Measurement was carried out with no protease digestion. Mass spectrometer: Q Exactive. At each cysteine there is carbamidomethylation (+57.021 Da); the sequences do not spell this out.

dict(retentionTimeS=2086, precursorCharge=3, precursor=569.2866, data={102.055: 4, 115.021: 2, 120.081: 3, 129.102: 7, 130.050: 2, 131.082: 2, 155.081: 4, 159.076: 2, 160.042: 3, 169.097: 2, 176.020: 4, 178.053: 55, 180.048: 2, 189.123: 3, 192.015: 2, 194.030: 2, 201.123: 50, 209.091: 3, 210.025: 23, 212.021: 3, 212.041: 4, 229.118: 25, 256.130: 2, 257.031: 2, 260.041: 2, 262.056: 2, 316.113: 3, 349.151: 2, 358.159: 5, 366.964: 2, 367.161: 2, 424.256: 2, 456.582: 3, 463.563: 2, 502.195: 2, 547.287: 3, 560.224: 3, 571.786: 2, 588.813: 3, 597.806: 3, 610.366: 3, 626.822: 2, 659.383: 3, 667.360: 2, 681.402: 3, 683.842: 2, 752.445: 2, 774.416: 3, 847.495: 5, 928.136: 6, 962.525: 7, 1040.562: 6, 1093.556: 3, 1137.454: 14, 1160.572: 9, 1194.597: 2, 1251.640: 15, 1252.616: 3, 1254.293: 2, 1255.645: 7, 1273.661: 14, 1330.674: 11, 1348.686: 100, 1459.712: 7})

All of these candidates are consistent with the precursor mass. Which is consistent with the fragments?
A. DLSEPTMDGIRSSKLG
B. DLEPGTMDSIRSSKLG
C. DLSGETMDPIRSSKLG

B. How many b and y ions does each candidate match? 2 for A, 12 for B and 2 for C.

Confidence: near certain
Ion assignments: 102.055: Imm-E, 131.082: internal GT-28, 155.081: internal PG, 159.076: internal GT, 189.123: y2, 201.123: a2, 229.118: b2, 256.130: internal PGT, 358.159: b3, 424.256: y8(2+), 502.195: internal PGTMD, 547.287: y10(2+), 588.813: y11-18(2+), 597.806: y11(2+), 847.495: y8, 962.525: y9, 1093.556: y10, 1194.597: y11, 1251.640: y12, 1330.674: y13-18, 1348.686: y13, 1459.712: y14-18